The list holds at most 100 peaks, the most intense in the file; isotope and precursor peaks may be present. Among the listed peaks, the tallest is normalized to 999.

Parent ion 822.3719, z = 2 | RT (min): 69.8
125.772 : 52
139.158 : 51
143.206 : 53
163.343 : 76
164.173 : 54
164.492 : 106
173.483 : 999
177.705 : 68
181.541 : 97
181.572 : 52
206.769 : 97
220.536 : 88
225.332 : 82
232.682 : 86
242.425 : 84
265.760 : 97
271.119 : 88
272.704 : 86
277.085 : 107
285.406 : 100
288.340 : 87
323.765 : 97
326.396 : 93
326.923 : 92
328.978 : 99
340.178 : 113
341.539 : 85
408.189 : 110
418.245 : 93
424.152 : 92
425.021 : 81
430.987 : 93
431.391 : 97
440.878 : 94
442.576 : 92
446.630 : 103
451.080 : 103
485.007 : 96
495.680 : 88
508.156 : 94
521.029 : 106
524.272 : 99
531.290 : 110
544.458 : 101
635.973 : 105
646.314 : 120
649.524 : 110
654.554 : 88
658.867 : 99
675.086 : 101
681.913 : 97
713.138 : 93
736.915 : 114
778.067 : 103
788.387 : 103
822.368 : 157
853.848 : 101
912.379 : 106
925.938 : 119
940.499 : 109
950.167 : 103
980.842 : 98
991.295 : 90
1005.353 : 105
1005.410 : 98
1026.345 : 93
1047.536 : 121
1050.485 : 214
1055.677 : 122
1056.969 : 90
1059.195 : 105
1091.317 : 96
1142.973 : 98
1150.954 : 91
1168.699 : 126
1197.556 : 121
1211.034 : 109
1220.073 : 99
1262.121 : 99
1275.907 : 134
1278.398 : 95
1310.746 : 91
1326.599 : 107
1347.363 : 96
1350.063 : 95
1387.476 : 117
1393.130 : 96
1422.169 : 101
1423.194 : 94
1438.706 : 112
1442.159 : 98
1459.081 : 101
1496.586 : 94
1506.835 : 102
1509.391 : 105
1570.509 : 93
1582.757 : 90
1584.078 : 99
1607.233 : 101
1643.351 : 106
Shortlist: {"VAM[Oxidation]EFFDAADAQANK": "fairly high, 90%"}
PTMs: oxidation on M3; Chemical formula: C71H106N18O25S; Intensity explained: 9%; Cleavages seen: 6 of 14; Protein match: Uncharacterized protein (CHLRE_04g215750v5, A0A2K3DTR4); Position in protein: 217-231; Organism: Chlamydomonas reinhardtii; Residues whose order the peaks leave open: V1-M3, F6-D7, A11-K15
Fragment ions: 531.29 (y5), 646.31 (y6), 788.39 (y8), 1050.49 (y10), 1197.56 (y11), 1326.60 (y12), 822.37 (precursor 2+)

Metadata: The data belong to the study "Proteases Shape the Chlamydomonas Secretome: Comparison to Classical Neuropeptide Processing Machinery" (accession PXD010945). Species of origin: Chlamydomonas reinhardtii. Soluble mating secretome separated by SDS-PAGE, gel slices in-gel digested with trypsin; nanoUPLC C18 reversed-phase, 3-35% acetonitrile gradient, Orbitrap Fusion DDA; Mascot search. Experimental condition: material: soluble secretome of mating gametes; extract: SDS-PAGE gel slice, tryptic digest. Proteolysis: trypsin. Acquired on Orbitrap Fusion with HCD.